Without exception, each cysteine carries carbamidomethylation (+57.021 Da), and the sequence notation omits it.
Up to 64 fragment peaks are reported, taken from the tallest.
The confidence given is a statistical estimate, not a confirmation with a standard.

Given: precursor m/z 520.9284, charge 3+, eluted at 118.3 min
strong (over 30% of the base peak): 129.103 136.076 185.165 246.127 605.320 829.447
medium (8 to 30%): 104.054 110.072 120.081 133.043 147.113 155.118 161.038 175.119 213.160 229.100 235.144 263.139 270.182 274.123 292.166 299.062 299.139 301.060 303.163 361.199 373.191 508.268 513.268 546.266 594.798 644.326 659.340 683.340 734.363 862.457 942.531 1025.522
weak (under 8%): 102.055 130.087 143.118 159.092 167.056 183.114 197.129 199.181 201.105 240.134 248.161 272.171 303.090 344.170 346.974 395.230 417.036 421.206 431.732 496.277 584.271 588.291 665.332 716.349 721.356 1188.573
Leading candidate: CIVYYKEPFWR
Estimated probability: 0.99
Chemical formula: C76H105N17O17S | Calculated mass: 1559.7595 Da | Mass error: +2.5 ppm | Cleavages seen: 9 of 10 | Source protein: Amine oxidase [flavin-containing] B (MAOB, P27338) | Location: 297-307 | Organism: Homo sapiens | Observed mass: 1559.763 Da
Fragment annotation: y_1+ (175.119), y_2+ (361.199), y_3+ (508.268), y_4+ (605.320), y_4++ (303.163), y_5+ (734.363), y_6+ (862.457), y_6++ (431.732), y_7+ (1025.522), y_7++ (513.268), y_8++ (594.798), y_9++ (644.326), b_2+ (274.123), b_3+ (373.191), y_2-NH3+ (344.170), y_4-NH3+ (588.291), y_5-H2O+ (716.349), a_1+ (133.043), a_2+ (246.127), int VY-CO (235.144), int VY (263.139), int YK (292.166), int YKE (421.206), int YYKE (584.271), Imm-E (102.055), Imm-F (120.081), Imm-Y (136.076), Imm-W (159.092)
Probably mixed in: VLGIYTFTK, 2+, precursor 521.30. Ions: y_1+ (147.113), b_2+ (213.160), y_2+ (248.161), b_3+ (270.182), y_3+ (395.230), y_4+ (496.277), y_5+ (659.340), y_7+ (829.447), y_8+ (942.531)

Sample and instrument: In terms of species, the sample is from Homo sapiens. Sample conditions: material: brain tissue; clinical group: idiopathic Parkinson's disease. Enzymatic digestion was performed using trypsin. The peptide ions were fragmented by HCD; the mass spectrometer was Q Exactive HF.